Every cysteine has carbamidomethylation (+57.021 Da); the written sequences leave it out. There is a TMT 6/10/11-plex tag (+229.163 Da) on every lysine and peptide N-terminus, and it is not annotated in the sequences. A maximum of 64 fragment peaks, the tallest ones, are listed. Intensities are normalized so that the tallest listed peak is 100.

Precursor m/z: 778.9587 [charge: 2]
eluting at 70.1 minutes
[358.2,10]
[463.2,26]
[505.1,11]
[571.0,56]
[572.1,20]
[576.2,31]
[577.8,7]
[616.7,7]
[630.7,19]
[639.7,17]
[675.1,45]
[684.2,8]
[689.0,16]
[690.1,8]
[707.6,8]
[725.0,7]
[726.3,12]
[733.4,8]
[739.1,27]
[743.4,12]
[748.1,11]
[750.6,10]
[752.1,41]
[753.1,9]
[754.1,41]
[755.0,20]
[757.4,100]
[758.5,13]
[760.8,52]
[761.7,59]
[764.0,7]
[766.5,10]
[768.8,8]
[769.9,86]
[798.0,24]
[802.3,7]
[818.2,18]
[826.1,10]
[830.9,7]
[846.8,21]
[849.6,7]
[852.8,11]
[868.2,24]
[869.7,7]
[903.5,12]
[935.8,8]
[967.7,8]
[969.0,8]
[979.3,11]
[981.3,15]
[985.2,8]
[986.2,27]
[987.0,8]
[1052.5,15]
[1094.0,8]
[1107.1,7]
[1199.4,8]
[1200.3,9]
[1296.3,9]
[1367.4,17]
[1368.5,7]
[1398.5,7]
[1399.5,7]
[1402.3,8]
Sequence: QFAIEYISK
Conf.: confident, 99%
Modified residues: only the fixed ones
Theoretical neutral mass: 1555.9016 Da
Error: +0.8 ppm
Explained intensity: 23%
Bond coverage: 5 of 8
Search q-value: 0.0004
Annotation: 358.2 [b(1) or y(1)-H2O]; 463.2 [y(2)]; 505.1 [b(2)]; 576.2 [y(3) or b(3)]; 739.1 [y(4)]; 769.9 [precursor-H2O^2]; 818.2 [b(5)]; 868.2 [y(5)]; 981.3 [y(6) or b(6)]; 1052.5 [y(7)]; 1199.4 [y(8)]

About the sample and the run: organism=Mus musculus. The protease here was trypsin. Which fragmentation method? CID. The fragment scans are low resolution (about ±0.5 m/z).